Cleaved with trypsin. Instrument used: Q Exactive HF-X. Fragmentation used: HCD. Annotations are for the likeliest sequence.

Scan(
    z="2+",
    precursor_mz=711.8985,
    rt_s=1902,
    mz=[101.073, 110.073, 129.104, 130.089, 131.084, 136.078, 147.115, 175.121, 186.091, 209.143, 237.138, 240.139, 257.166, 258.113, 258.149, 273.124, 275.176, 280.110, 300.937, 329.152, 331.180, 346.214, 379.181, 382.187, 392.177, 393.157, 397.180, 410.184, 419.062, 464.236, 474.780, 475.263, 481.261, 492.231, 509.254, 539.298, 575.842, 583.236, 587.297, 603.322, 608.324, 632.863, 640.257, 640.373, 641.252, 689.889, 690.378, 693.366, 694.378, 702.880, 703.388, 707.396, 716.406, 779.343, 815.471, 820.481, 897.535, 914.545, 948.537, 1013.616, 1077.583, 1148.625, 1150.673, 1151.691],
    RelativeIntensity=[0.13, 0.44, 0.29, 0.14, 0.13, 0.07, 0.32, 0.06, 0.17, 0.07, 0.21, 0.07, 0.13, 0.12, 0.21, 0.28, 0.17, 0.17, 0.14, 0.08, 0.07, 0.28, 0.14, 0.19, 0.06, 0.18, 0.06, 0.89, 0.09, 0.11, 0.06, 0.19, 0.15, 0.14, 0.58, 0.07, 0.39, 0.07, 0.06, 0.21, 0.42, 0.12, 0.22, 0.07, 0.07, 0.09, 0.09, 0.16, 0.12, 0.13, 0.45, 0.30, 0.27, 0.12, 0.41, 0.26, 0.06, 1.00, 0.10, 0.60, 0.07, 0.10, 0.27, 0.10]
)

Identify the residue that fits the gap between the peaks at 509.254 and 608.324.
The interval measures 99.070 and matches valine (V), residue mass 99.068.

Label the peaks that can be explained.
Q immonium at 101.073; H immonium at 110.073; y1-H2O+ at 129.104; y1-NH3+ at 130.089; a1+ at 131.084; y1+ at 147.115; int. HV-CO at 209.143; int. HV at 237.138; y2-H2O+ at 257.166; int. QE at 258.113; y2-NH3+ at 258.149; b2+ at 273.124; y2+ at 275.176; int. QEA at 329.152; y3+ at 346.214; a3+ at 382.187; b3-H2O+ at 392.177; b3-NH3+ at 393.157; b3+ at 410.184; y4+ at 475.263; a4+ at 481.261; b4-NH3+ at 492.231; b4+ at 509.254; b9++ at 539.298; y10++ at 575.842; y5+ at 603.322; b5+ at 608.324; y11++ at 632.863; prec-NH3++ at 703.388; b6+ at 707.396; y6+ at 716.406; y7+ at 815.471; b7+ at 820.481; y8+ at 914.545; b8+ at 948.537; y9+ at 1013.616; b9+ at 1077.583; b10+ at 1148.625; y10+ at 1150.673

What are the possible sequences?
1) [+57.0215]-TNHVVVIQEAQK	0.85

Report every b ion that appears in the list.
b2, b3, b4, b5, b6, b7, b8, b9 and b10.